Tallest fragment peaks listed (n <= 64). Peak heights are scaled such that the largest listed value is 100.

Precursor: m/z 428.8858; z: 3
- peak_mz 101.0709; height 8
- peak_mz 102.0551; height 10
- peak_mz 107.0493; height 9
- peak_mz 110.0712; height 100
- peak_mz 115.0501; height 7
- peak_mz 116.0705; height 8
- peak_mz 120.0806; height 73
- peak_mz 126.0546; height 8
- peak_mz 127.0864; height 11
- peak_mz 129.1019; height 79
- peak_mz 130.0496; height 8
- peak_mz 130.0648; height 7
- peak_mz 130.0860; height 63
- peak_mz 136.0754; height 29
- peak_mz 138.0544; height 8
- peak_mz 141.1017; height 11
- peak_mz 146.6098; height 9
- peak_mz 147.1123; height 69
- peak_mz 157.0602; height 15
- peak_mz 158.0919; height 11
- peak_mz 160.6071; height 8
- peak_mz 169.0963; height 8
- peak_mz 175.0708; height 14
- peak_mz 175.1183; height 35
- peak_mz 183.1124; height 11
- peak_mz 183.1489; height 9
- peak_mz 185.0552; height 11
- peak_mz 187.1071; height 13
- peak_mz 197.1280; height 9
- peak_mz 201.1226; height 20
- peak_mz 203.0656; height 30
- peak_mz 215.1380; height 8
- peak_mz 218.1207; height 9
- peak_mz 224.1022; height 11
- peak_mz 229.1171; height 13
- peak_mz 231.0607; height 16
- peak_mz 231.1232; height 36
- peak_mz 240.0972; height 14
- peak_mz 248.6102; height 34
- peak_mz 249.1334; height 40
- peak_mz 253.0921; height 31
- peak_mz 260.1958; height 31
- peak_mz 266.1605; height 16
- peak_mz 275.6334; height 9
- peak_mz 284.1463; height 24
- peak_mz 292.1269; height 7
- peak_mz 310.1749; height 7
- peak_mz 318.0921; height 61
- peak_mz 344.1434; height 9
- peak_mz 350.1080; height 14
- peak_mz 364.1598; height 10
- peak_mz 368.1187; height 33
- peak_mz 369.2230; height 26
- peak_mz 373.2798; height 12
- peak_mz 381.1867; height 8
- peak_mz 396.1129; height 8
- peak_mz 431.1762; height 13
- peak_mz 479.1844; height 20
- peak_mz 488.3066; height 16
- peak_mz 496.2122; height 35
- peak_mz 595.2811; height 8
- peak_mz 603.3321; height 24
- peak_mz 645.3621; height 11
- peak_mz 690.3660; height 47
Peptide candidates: {"KHDDVSDDLLK": "99%"}
Chemical formula: C54H89N15O21 | Precursor mass error: -0.1 ppm | Neutral mass: 1283.636 Da | Stretches of unproven order: K1-H2
Interpreted peaks:
147.1123  y1
260.1958  y2
373.2798  y3
488.3066  y4
603.3321  y5
690.3660  y6
266.1605  b2
381.1867  b3
496.2122  b4
248.6102  b4(2+)
595.2811  b5
129.1019  y1-H2O
130.0860  y1-NH3
249.1334  b2-NH3
364.1598  b3-NH3
479.1844  b4-NH3
240.0972  b4-NH3(2+)
318.0921  int SDD
344.1434  int DDL
368.1187  int HDD
431.1762  int SDDL
110.0712  Imm-H

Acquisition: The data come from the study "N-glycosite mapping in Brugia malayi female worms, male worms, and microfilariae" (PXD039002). Derived from Brugia malayi. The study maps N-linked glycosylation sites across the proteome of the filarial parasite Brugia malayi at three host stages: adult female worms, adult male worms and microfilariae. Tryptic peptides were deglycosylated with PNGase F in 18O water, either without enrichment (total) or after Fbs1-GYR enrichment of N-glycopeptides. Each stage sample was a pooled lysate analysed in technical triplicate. Experimental condition: material: microfilariae; time: microfilariae; treatment: PNGase F deglycosylation in 18O water; extract: total tryptic peptides (no enrichment). Proteolysis was carried out with trypsin. Instrument: Q Exactive, HCD.